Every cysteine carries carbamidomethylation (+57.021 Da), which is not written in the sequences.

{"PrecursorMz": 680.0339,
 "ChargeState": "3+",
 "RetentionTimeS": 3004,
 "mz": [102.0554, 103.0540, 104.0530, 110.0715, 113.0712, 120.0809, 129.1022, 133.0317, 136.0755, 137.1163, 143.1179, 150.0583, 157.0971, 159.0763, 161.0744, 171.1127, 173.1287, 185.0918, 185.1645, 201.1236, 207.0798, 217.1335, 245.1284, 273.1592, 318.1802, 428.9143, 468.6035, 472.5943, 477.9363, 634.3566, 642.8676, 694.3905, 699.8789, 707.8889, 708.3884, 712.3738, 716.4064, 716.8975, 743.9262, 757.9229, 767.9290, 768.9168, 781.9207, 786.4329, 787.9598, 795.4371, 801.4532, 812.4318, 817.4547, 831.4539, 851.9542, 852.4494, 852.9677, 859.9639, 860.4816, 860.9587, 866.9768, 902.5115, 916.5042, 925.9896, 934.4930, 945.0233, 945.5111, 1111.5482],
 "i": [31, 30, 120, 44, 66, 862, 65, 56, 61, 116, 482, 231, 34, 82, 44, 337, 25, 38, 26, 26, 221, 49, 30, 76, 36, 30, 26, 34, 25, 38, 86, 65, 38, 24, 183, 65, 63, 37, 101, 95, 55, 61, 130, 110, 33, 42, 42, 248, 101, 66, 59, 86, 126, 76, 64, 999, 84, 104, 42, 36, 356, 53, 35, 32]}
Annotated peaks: y1 +M 150.0583, y2 +G 207.0798, y10 1111.5482, y13++ +VGR 712.3738, y14++ +I 768.9168, y15++ +S 812.4318, y16++ +P 860.9587, y17++ +F 934.4930, b2 +AV 171.1127, b3 +F 318.1802, b15++ 801.4532, b16++ +M 866.9768, b17++ +V 916.5042, b18++ +G 945.0233, y16-H2O++ 851.9542, y16-NH3++ 852.4494, a2 143.1179, internal-VG-CO 129.1022, internal-VG 157.0971, internal-SI-CO 173.1287, internal-PS 185.0918, internal-SI 201.1236, internal-FP-CO 217.1335, internal-FP 245.1284, M immonium 104.0530, H immonium 110.0715, F immonium 120.0809
Plausible peptides: {"AVFPSIVGRPRHQGVMVGM": "99%"}
Chemical formula: C90H148N28O22S2 | Mass error: +1.7 ppm | Cleavages seen: 10 of 18 | Order not shown by the fragments: A1-V2, V7-R9, P10-V15

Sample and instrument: Taxon: Homo sapiens. Conditions of this sample: strain: MCF-7; material: cell lysate; method: SILAC, Q Exactive; silac pair: MCF-7 vs MCF-7 control. The method of fragmentation was HCD.